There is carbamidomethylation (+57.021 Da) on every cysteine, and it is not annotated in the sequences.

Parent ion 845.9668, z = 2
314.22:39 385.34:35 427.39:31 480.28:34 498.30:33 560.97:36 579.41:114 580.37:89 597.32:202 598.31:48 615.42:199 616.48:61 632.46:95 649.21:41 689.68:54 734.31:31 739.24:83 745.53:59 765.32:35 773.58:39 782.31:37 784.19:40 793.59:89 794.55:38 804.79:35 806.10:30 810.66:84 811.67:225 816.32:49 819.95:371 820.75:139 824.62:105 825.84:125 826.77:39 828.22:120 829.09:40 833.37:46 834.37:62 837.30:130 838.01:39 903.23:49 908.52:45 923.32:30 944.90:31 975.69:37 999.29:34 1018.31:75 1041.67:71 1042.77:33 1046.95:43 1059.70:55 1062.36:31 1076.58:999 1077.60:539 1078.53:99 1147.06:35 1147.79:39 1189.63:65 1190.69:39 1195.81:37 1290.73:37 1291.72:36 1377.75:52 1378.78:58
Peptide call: TLVSTLPAYLN[Deamidated]ALEGK
Estimated probability: 0.90
Other possibilities: nothing close
Mods: deamidation on N11 | Formula: C77H127N17O25 | Monoisotopic mass: 1689.9189 Da | Error: +0.1 ppm | Share of listed intensity explained: 49% | From protein: Protein translocase subunit SecA (secA, A0ABT5UN56) | Organism: Eubacterium limosum
Peaks accounted for:
y10 1076.58
y10 M+1 1077.60
b6-H2O 597.32
b6 615.42
parent-H2O^2 837.30
y6 632.46
y14^2 739.24
b10-H2O 1041.67
y11 1189.63
b6 M+1 616.48
y7 745.53
y13 1377.75
b6-H2O M+1 598.31
y8 908.52
y11 M+1 1190.69
b3 314.22
y12 1290.73
y12 M+1 1291.72
b10-H2O M+1 1042.77

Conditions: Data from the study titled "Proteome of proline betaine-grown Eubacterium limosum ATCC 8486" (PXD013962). The sample material stems from Eubacterium limosum. The study asks which enzymes let the human gut acetogen Eubacterium limosum demethylate proline betaine to N-methyl proline. Cells grown on defined medium with proline betaine were profiled by proteomics, and the proteomes were compared with lactate-grown cells to find the proline betaine:tetrahydrofolate methyltransferase system. Anaerobic cultures harvested at OD600 0.45; cryogrinding, RIPA and urea/thiourea lysis, TCA precipitation, trypsin digestion; 2D LC (high-pH C18, 8 fractions, then low-pH C18) on Orbitrap Fusion with CID/ETD ion-trap MS2. Recorded for this sample: strain: ATCC 8486; material: cells; medium: defined medium with 50 mM proline betaine; treatment: growth substrate proline betaine. The protease used was trypsin. For these measurements the instrument was Orbitrap Fusion. Fragment m/z values are accurate only to about 0.5.